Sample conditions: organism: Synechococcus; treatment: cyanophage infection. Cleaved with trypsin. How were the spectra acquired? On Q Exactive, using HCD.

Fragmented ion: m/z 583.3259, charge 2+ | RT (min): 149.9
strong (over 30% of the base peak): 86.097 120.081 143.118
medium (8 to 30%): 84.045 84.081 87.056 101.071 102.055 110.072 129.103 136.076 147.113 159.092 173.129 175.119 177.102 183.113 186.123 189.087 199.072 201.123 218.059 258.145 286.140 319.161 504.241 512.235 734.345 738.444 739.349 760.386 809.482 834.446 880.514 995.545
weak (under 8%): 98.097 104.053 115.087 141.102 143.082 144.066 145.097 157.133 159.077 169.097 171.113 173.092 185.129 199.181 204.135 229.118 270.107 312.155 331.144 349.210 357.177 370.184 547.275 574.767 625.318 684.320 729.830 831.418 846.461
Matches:
* (+57.02)-IDAAYLLTTK, favoured
Precursor neutral mass: 1164.637 Da
Assigned peaks:
| m/z | ion |
|---|---|
| 84.08 | imm. K-NH3 |
| 86.10 | imm. L/I |
| 115.09 | int AA-CO |
| 129.10 | y1-H2O |
| 136.08 | imm. Y |
| 143.08 | int AA |
| 143.12 | a1 |
| 147.11 | y1 |
| 171.11 | b1 |
| 258.15 | a2 |
| 286.14 | b2 |
| 349.21 | y3 |
| 357.18 | b3 |
| 738.44 | y6 |
| 809.48 | y7 |
| 880.51 | y8 |
| 995.55 | y9 |